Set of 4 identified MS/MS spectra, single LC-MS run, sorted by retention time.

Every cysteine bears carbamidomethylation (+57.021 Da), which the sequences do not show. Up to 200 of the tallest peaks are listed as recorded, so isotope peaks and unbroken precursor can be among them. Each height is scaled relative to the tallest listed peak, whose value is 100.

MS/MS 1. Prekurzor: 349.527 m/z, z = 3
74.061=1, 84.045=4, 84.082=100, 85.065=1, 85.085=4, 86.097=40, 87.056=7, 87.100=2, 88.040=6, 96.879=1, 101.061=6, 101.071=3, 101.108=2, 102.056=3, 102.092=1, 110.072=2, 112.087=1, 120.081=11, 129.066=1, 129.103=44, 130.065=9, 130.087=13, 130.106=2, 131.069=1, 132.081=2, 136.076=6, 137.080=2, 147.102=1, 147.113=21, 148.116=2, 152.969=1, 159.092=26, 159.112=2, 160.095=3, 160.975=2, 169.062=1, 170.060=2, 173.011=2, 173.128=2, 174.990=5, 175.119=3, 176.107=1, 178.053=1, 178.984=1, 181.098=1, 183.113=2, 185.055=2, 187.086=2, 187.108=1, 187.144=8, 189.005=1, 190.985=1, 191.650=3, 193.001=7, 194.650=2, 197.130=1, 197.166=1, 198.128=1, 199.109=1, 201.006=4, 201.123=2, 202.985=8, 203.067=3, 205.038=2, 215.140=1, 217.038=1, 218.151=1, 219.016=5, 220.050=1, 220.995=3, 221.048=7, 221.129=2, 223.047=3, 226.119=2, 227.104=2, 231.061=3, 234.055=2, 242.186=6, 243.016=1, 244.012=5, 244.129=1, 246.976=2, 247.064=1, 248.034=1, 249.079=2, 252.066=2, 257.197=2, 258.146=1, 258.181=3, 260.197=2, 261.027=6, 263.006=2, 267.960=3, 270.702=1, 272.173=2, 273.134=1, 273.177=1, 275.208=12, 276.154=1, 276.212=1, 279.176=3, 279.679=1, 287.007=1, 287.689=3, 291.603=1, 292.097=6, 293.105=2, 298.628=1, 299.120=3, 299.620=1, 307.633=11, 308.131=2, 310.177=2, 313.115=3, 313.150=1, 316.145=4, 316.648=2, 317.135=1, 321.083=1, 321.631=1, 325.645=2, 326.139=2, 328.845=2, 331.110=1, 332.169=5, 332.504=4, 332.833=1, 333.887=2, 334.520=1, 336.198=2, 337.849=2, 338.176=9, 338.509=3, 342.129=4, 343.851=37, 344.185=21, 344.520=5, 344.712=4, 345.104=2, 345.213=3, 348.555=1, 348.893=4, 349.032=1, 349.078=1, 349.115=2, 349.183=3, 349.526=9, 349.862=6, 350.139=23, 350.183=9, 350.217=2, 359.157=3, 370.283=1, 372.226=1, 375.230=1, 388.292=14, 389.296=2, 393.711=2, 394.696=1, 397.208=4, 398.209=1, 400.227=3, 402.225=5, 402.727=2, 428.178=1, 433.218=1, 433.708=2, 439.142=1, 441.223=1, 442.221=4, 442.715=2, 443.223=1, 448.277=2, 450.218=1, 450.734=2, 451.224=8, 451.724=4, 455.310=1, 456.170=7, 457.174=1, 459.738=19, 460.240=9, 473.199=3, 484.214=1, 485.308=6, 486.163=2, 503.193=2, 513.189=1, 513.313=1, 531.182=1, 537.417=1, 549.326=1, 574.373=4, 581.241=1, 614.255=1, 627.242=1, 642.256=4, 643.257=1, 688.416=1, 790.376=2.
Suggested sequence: KDDNWLKK
Assignment confidence: 0.99
Chemical formula: C47H75N13O14 | Neutral mass: 1045.559 Da
Ion assignments: 84.082: imm(K-NH3), 129.103: y(1)-H2O, 86.097: imm(L/I), 343.851: precursor-NH3³⁺, 159.092: imm(W), 147.113: y(1), 344.185: precursor-NH3³⁺ isotope, 459.738: y(7)²⁺, 388.292: y(3), 130.087: y(1)-NH3, 275.208: y(2), 460.240: y(7)²⁺ isotope, 349.526: precursor³⁺, 451.224: y(7)-NH3²⁺, 456.170: b(4)-NH3, 87.056: imm(N), 88.040: imm(D), 349.862: precursor³⁺ isotope, 344.520: precursor-NH3³⁺ 2nd isotope, 402.225: y(6)²⁺, 344.712: y(5)²⁺, 574.373: y(4), 342.129: b(3)-NH3, 451.724: y(7)-NH3²⁺ isotope, 442.221: b(7)-NH3²⁺, 85.085: imm(K-NH3) isotope, 642.256: b(5)-NH3, 473.199: b(4), 279.176: y(4)-NH3²⁺, 345.213: y(5)²⁺ isotope, 287.689: y(4)²⁺, 359.157: b(3), 258.181: y(2)-NH3, 160.095: imm(W) isotope, 257.197: y(2)-H2O, 101.108: a(1), 389.296: y(3) isotope, 130.106: y(1)-H2O isotope, 226.119: b(2)-H2O, 402.727: y(6)²⁺ isotope, 393.711: y(6)-NH3²⁺, 450.734: b(7)²⁺, 336.198: y(5)-NH3²⁺, 227.104: b(2)-NH3, 87.100: imm(L/I) isotope, 148.116: y(1) isotope, 194.650: y(3)²⁺, 345.104: int(DDN), 643.257: b(5)-NH3 isotope, 531.182: int(DDNW), 688.416: y(5), 321.631: b(5)-NH3²⁺, 276.212: y(2) isotope, 279.679: y(4)-NH3²⁺ isotope, 370.283: y(3)-H2O, 457.174: b(4)-NH3 isotope, 244.129: b(2), 74.061: y(1)²⁺

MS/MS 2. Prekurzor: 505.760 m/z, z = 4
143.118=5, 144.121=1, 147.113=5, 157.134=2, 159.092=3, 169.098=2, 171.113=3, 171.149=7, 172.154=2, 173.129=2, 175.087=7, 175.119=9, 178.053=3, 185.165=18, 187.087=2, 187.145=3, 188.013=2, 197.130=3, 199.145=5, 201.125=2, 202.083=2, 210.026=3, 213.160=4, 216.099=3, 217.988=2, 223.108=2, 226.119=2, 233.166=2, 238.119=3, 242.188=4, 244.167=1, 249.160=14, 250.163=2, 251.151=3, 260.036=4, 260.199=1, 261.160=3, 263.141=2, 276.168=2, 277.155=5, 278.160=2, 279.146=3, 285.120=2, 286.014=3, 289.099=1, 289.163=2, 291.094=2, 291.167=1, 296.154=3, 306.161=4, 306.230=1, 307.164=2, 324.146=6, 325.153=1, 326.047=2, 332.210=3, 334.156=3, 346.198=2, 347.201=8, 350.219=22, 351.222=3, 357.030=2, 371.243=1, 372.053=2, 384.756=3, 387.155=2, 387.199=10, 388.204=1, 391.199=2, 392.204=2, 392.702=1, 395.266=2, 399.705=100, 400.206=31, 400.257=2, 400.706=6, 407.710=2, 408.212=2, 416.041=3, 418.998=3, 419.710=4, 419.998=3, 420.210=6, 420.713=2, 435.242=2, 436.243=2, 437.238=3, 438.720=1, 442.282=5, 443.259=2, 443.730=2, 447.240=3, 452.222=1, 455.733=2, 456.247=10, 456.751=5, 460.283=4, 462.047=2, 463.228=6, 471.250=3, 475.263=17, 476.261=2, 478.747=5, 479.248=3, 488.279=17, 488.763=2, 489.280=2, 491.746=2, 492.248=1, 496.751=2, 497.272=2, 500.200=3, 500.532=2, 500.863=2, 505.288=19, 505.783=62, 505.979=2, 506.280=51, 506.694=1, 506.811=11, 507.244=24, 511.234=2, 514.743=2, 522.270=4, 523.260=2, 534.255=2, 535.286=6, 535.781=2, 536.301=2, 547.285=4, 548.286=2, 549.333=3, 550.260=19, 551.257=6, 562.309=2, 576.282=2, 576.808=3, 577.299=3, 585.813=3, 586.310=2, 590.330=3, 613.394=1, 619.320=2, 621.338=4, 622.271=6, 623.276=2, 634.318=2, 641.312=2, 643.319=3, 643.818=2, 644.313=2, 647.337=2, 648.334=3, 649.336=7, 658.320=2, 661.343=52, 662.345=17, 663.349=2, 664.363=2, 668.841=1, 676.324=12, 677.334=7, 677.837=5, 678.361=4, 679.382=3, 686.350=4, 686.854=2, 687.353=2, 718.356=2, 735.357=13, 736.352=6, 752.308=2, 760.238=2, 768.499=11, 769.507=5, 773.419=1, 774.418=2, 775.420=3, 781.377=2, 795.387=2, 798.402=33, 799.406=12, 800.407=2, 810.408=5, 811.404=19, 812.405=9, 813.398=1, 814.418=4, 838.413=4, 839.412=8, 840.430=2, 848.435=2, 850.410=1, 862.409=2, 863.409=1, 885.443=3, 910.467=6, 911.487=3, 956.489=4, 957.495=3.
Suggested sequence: RTEYVSNTIAAHDNTSLK
Assignment confidence: 0.90
Chemical formula: C85H138N26O31 | Neutral mass: 2019.011 Da
Ion assignments: 550.260: b(4), 387.199: b(3), 649.336: b(5), 535.286: y(10)²⁺, 736.352: b(6), 147.113: y(1), 478.747: y(9)²⁺, 686.350: y(13)²⁺, 621.338: a(5), 956.489: y(9), 242.188: y(2)-H2O, 814.418: y(7), 522.270: a(4), 585.813: y(11)²⁺, 885.443: y(8), 577.299: y(11)-NH3²⁺, 576.808: y(11)-H2O²⁺, 957.495: y(9) isotope, 479.248: y(9)²⁺ isotope, 407.710: y(7)²⁺, 686.854: y(13)²⁺ isotope, 408.212: y(7)²⁺ isotope, 586.310: y(11)²⁺ isotope, 718.356: b(6)-H2O, 634.318: y(12)-NH3²⁺, 687.353: y(13)²⁺ 2nd isotope, 388.204: b(3) isotope, 260.199: y(2), 850.410: b(7)

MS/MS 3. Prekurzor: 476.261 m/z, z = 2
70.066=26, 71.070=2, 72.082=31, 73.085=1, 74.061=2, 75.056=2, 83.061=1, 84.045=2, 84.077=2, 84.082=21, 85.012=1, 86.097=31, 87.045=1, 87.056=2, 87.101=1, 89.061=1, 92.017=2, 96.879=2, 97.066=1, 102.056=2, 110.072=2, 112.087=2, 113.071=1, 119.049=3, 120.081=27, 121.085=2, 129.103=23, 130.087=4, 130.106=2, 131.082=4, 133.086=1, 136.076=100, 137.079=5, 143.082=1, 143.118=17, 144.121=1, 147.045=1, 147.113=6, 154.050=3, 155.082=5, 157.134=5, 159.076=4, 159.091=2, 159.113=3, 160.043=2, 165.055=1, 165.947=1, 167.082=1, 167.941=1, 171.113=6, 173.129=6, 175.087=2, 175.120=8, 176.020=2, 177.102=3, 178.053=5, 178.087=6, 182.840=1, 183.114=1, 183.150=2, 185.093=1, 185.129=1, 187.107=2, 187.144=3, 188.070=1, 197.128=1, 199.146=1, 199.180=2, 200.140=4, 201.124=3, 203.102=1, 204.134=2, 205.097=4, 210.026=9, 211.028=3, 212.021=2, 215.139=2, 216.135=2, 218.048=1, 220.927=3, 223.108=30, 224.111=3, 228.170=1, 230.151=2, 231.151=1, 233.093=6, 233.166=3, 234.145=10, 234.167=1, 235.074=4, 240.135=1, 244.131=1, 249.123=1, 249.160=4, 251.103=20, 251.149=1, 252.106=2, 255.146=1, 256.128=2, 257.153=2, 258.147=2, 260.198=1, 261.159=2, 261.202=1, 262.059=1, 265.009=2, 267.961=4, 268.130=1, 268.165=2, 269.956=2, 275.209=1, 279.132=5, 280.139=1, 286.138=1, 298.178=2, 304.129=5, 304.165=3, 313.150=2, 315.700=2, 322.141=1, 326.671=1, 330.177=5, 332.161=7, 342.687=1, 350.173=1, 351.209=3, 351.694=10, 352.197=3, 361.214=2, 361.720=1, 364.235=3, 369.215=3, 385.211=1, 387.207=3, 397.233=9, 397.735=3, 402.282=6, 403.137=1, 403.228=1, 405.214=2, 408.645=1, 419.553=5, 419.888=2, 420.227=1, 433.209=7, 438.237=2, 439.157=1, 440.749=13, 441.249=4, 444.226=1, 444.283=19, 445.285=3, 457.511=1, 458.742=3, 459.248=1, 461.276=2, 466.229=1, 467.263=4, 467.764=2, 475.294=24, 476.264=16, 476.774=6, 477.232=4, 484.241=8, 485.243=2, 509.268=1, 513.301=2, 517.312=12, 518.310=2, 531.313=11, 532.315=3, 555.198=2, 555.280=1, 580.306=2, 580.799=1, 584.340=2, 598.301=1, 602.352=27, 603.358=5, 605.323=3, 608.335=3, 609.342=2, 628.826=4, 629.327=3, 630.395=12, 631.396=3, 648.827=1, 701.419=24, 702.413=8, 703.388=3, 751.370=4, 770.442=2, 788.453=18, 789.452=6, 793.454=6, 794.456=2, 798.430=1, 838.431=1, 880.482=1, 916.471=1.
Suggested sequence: YSVASPLSK
Assignment confidence: 0.99
Chemical formula: C43H70N10O14 | Neutral mass: 950.507 Da
Ion assignments: 136.076: imm(Y), 86.097: imm(L/I), 72.082: imm(V), 223.108: a(2), 602.352: y(6), 70.066: imm(P), 701.419: y(7), 129.103: y(1)-H2O, 84.082: imm(K-NH3), 251.103: b(2), 444.283: y(4), 788.453: y(8), 143.118: int(VA-CO), 476.264: precursor²⁺, 531.313: y(5), 234.145: y(2), 332.161: b(3)-H2O, 173.129: int(LS-CO), 171.113: int(VA), 147.113: y(1), 233.093: b(2)-H2O, 789.452: y(8) isotope, 137.079: imm(Y) isotope, 603.358: y(6) isotope, 130.087: y(1)-NH3, 159.076: int(AS), 131.082: int(AS-CO), 445.285: y(4) isotope, 532.315: y(5) isotope, 159.113: int(SV-CO), 369.215: int(ASPL), 224.111: a(2) isotope, 201.124: int(LS), 298.178: int(SPL), 584.340: y(6)-H2O, 130.106: y(1)-H2O isotope, 187.107: int(SV), 513.301: y(5)-H2O, 252.106: b(2) isotope, 770.442: y(8)-H2O, 216.135: y(2)-H2O, 256.128: int(ASP), 258.147: int(SVA), 257.153: y(5)-H2O²⁺, 71.070: imm(P) isotope, 87.101: imm(L/I) isotope, 73.085: imm(V) isotope, 240.135: int(SVA-H2O), 167.082: int(SP-H2O), 183.114: int(LS-H2O), 185.093: int(SP), 350.173: b(3), 385.211: int(SPLS), 144.121: int(VA-CO) isotope

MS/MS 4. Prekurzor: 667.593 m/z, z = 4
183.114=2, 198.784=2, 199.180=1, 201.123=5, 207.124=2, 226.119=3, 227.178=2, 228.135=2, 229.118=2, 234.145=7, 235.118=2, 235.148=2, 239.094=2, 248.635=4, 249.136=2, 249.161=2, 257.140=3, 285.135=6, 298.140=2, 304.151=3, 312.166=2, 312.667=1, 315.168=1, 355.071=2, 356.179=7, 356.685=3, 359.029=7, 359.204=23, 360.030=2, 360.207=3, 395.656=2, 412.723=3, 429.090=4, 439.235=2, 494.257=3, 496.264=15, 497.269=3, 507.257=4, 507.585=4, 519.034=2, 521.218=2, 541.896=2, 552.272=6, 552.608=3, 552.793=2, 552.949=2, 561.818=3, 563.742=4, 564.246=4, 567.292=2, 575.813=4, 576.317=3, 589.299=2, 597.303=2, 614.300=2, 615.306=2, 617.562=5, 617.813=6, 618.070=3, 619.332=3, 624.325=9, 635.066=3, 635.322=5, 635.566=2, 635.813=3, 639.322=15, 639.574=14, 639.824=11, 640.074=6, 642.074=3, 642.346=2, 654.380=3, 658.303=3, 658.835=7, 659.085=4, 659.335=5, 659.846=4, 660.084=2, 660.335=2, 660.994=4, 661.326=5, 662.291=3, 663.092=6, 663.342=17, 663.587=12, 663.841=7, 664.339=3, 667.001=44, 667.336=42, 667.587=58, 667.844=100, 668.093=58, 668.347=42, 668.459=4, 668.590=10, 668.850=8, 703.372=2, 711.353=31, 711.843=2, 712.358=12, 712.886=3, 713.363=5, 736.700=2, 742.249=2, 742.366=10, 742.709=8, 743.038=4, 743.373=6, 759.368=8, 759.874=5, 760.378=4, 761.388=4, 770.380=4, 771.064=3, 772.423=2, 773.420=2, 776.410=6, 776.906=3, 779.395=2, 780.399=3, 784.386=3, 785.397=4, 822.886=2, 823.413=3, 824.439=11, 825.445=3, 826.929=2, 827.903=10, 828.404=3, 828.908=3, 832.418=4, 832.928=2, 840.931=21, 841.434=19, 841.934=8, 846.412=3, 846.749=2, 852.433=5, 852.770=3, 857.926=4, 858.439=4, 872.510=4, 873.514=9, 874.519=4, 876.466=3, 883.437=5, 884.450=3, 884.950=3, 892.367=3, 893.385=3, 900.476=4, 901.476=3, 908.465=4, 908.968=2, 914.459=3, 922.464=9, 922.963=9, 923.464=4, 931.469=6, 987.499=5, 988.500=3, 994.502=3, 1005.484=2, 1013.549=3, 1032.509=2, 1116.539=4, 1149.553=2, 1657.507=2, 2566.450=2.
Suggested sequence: ISNKSELQIHSSVQEYISQHPSR
Assignment confidence: 0.99
Chemical formula: C114H183N35O39 | Neutral mass: 2666.343 Da
Ion assignments: 711.353: y(6), 359.204: y(3), 840.931: b(15)²⁺, 841.434: b(15)²⁺ isotope, 663.342: precursor-NH3⁴⁺, 639.322: y(22)⁴⁺, 496.264: y(4), 639.574: y(22)⁴⁺ isotope, 663.587: precursor-NH3⁴⁺ isotope, 712.358: y(6) isotope, 824.439: y(7), 639.824: y(22)⁴⁺ 2nd isotope, 827.903: y(14)²⁺, 742.366: y(19)³⁺, 922.464: b(16)²⁺, 922.963: b(16)²⁺ isotope, 624.325: y(5), 759.368: y(13)²⁺, 841.934: b(15)²⁺ 2nd isotope, 356.179: y(6)²⁺, 663.841: precursor-NH3⁴⁺ 2nd isotope, 617.813: y(21)⁴⁺ isotope, 663.092: precursor-H2O⁴⁺, 640.074: y(22)⁴⁺ 3rd isotope, 552.272: y(14)³⁺, 776.410: b(14)²⁺, 617.562: y(21)⁴⁺, 883.437: b(8)-NH3, 713.363: y(6) 2nd isotope, 201.123: b(2), 987.499: y(8), 759.874: y(13)²⁺ isotope, 832.418: b(15)-NH3²⁺, 575.813: b(10)²⁺, 900.476: b(8), 923.464: b(16)²⁺ 2nd isotope, 1116.539: y(9), 760.378: y(13)²⁺ 2nd isotope, 248.635: y(4)²⁺, 770.380: b(20)³⁺, 1013.549: b(9), 825.445: y(7) isotope, 576.317: b(10)²⁺ isotope, 828.404: y(14)²⁺ isotope, 619.332: b(11)²⁺, 828.908: y(14)²⁺ 2nd isotope, 497.269: y(4) isotope, 988.500: y(8) isotope, 776.906: b(14)²⁺ isotope, 412.723: y(7)²⁺, 494.257: y(8)²⁺, 257.140: b(5)-NH3²⁺, 360.207: y(3) isotope, 552.608: y(14)³⁺ isotope, 901.476: b(8) isotope, 304.151: y(5)-NH3²⁺, 614.300: y(10)-NH3²⁺, 183.114: b(2)-H2O, 703.372: b(13)-H2O²⁺, 228.135: int(VQ), 567.292: b(10)-NH3²⁺, 772.423: b(7), 235.118: int(HP), 207.124: int(HP-CO), 298.140: b(3)-NH3, 249.136: y(4)²⁺ isotope, 315.168: b(3)

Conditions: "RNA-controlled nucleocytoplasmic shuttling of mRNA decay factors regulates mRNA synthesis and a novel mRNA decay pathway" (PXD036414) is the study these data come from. Sample from Saccharomyces cerevisiae. Experimental condition: treatment: anti-FLAG pull-down (bait Xrn1-FLAG); extract: SDS-PAGE in-gel tryptic digest. Proteolysis: trypsin. Note that the data were acquired on Q Exactive with HCD fragmentation.